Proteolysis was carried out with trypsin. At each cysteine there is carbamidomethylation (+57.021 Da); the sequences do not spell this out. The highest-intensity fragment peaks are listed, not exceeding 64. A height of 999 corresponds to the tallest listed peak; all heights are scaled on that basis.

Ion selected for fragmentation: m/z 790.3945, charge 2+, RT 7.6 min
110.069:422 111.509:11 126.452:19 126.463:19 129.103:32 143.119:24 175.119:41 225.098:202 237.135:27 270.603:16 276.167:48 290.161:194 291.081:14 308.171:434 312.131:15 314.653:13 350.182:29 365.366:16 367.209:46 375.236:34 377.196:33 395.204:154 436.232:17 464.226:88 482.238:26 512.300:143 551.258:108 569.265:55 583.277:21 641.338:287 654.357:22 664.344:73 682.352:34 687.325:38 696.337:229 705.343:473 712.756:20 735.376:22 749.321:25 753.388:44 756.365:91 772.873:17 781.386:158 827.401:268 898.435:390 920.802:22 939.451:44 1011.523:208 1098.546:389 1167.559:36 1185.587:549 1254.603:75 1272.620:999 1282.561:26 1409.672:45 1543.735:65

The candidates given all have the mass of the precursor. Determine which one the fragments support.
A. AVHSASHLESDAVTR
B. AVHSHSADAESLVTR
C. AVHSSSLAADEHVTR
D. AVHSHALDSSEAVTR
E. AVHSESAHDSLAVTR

Answer: C
Compare the matched b and y ions: 9 for A, 9 for B, 22 for C, 9 for D and 9 for E.

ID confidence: 0.99
Annotation: y1 at 175.119; y2 at 276.167; y3 at 375.236; y4 at 512.300; y5 at 641.338; y6 at 756.365; y7 at 827.401; y8 at 898.435; y9 at 1011.523; y10 at 1098.546; y11 at 1185.587; y12 at 1272.620; y13 at 1409.672; y13++ at 705.343; b3 at 308.171; b4 at 395.204; b5 at 482.238; b6 at 569.265; b7 at 682.352; b8 at 753.388; b8++ at 377.196; b10 at 939.451; y12-H2O at 1254.603; y13-H2O++ at 696.337; b3-H2O at 290.161; b5-H2O at 464.226; b6-H2O at 551.258; b7-H2O at 664.344; b8-H2O at 735.376; a2 at 143.119; a4 at 367.209; a7 at 654.357; parent-H2O++ at 781.386; HS internal at 225.098; VH internal at 237.135; HSS internal at 312.131; H immonium at 110.069